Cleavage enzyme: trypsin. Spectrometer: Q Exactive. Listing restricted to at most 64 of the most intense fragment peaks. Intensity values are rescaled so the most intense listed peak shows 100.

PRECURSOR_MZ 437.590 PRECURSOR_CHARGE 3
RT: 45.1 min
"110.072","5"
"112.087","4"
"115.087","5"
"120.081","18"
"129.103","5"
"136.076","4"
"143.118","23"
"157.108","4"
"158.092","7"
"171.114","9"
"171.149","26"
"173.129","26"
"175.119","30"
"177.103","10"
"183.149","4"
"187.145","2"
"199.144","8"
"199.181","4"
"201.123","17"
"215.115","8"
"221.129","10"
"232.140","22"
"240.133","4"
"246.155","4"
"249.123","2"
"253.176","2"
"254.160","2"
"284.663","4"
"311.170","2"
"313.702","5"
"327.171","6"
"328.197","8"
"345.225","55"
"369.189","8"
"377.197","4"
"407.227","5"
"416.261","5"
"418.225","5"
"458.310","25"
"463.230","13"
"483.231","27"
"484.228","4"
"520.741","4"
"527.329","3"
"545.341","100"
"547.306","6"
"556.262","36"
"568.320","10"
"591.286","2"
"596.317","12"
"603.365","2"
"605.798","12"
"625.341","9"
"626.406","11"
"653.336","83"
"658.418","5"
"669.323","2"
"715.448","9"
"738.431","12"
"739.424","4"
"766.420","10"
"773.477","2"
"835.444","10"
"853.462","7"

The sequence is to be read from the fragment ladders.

The precursor ion (m/z 437.590, charge 3+) has a neutral mass of 1309.748 Da.

Here is the y series, read from the C-terminus and starting from water plus a proton (19.018):
y1 175.119: +156.101 = R
y2 232.140: +57.021 = G
y3 345.225: +113.085 = L/I
y4 458.310: +113.085 = L/I
y5 545.341: +87.031 = S
y6 658.418: +113.077 = L/I
y7 715.448: +57.030 = G
MH+ minus the last y ion: 595.31 = a gap of unknown composition

b ions, from the N-terminus, starting at a proton (1.007):
b2 254.160: +253.153 = a gap (could be P + R, in either order)
b3 369.189: +115.029 = D
b? 483.231: +114.042 = possibly N, or G + G
b? 596.317: +113.086 = L/I
b? 653.336: +57.019 = G
b? 766.420: +113.084 = L/I
b? 853.462: +87.042 = S

That gives [253.153 Da]D[114.042 Da]LGLSLLGR; these steps do not settle the rest. L stands for leucine or isoleucine, which have the same mass.

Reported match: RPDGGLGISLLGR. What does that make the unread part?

253.153: RP, 253.154 by calculation
114.042: GG, 114.043 by calculation
The whole peptide comes to 1309.747 Da, against 1309.748 measured.

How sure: 99%
Peaks accounted for: y1 (175.119), y2 (232.140), y3 (345.225), y4 (458.310), y5 (545.341), y6 (658.418), y7 (715.448), b2 (254.160), b3 (369.189), b5 (483.231), b6 (596.317), b7 (653.336), b7²⁺ (327.171), b8 (766.420), b9 (853.462), y1-H2O (157.108), y1-NH3 (158.092), y2-NH3 (215.115), y3-NH3 (328.197), y5-H2O (527.329), b9-H2O (835.444), b9-H2O²⁺ (418.225), a6 (568.320), a7 (625.341), a8 (738.431), internal GL-CO (143.118), internal GL (171.114), internal IS-CO (173.129), internal IS (201.123), Imm-R-NH3 (112.087)